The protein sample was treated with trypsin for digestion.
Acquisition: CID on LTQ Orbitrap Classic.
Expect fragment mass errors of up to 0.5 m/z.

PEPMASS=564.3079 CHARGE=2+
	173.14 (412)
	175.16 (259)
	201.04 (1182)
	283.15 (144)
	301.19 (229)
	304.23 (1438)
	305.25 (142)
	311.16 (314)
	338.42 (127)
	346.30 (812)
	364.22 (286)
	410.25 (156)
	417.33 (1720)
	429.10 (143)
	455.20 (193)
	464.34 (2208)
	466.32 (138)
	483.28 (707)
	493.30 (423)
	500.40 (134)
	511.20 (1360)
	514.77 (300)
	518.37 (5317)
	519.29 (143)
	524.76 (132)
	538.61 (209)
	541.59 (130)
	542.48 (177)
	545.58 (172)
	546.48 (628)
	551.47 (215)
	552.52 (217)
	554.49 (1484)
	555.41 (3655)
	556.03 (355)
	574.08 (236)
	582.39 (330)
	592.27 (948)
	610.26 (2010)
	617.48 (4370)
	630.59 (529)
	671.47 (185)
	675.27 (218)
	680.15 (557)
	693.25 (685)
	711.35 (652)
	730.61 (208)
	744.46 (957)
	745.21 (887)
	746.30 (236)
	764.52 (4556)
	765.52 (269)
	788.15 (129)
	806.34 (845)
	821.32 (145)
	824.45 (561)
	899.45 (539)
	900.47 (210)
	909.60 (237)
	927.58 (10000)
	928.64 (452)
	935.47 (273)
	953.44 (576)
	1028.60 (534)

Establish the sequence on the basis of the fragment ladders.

Converting the precursor at m/z 564.3079 (2+) to neutral mass gives 1126.601 Da.

In the y series, reading runs from the C-terminus and begins at water plus a proton (19.018):
y1 175.16: +156.14 = R
y2 304.23: +129.07 = E
y3 417.33: +113.10 = L/I
y4 518.37: +101.04 = T
y5 617.48: +99.11 = V
y6 764.52: +147.04 = F
y7 927.58: +163.06 = Y
y8 1028.60: +101.02 = T
How far from the last y ion to MH+? 99.01 = V

b-ion ladder, read starting at the N-terminus, from a single proton (1.007):
b2 201.04: +200.03 = a gap that could be A + E, or C + P, or L/I + S, or T + V
b3 364.22: +163.18 = Y
b4 511.20: +146.98 = F
b5 610.26: +99.06 = V
b6 711.35: +101.09 = T
b7 824.45: +113.10 = L/I
b8 953.44: +128.99 = E
MH+ less water exceeds the last b ion by 156.16, corresponding to R

VTYFVTLER matches; calculated mass 1126.602 Da. The ladders do not distinguish L from I.

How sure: very strong, 99%
Fragment matches:
y7	927.58
y4	518.37
y6	764.52
y5	617.48
prec-H2O^2	555.41
y7^2	464.34
b5	610.26
y3	417.33
y2	304.23
b4	511.20
b2	201.04
b5-H2O	592.27
b7-H2O	806.34
b3-H2O	346.30
a4	483.28
b6-H2O	693.25
b6	711.35
b8	953.44
b7	824.45
y8	1028.60
y7 isotope	928.64
b4-H2O	493.30
a2	173.14
a5	582.39
y8^2	514.77
b3	364.22
b8-H2O	935.47
y6 isotope	765.52
y1	175.16
y7-H2O	909.60
y4 isotope	519.29